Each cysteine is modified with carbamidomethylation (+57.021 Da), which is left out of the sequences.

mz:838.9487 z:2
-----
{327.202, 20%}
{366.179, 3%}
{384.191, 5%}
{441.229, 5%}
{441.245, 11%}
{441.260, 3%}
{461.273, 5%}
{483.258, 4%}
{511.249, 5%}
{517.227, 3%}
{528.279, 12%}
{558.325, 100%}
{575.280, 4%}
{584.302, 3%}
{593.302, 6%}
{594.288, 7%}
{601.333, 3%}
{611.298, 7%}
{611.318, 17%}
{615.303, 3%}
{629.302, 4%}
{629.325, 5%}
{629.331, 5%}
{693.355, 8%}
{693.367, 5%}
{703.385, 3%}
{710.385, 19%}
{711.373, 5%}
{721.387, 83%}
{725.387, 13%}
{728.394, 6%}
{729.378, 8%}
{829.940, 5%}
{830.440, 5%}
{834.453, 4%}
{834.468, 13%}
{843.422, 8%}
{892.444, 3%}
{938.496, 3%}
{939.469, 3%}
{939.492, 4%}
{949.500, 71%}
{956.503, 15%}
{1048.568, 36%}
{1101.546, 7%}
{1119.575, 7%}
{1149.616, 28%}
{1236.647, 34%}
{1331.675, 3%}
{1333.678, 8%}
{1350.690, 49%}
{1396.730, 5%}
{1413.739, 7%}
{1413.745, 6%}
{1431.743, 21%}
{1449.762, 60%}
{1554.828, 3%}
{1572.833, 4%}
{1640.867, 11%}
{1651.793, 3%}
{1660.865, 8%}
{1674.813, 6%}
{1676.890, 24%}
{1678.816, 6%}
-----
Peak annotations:
y4	461.27
y5 +P	558.33
y6 +Y	721.39
y7 +I	834.47
y8 +D	949.50
y9 +V	1048.57
y10 +T	1149.62
y11 +S	1236.65
y12 +N	1350.69
y13 +V	1449.76
y13++	725.39
b3 +NIV	327.20
b4 +N	441.25
b5 +S	528.28
b6 +T	629.33
b7 +V	728.39
b8 +D	843.42
b9 +I	956.50
b10 +Y	1119.58
y6-H2O	703.39
y12-NH3	1333.68
y13-H2O	1431.74
b5-NH3	511.25
b6-H2O	611.32
b7-H2O	710.39
b7-NH3	711.37
b9-H2O	938.50
b9-NH3	939.47
a6	601.33
p-H2O++	829.94
p-NH3++	830.44
p	1676.89
Peptide candidates:
  NIVNSTVDIYPSQVK (prob. 0.99)
Elemental formula: C74H121N19O25
Share of listed intensity explained: 81%
Bonds covered: 10 of 14
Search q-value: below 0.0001
Source protein: T9SS C-terminal target domain-containing protein (D1632_17680, A0A3M7L6A9)
Position in protein: 202-216
Measured neutral mass: 1675.883 Da

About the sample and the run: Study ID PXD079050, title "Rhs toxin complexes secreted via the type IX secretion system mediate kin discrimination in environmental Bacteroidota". organism=Chryseobacterium nematophagum. Sample conditions: material: culture supernatant (secreted proteins); genotype: wild type; time: overnight culture; extract: TCA precipitation. Proteins were digested with trypsin. Tandem mass spectra were obtained on timsTOF HT.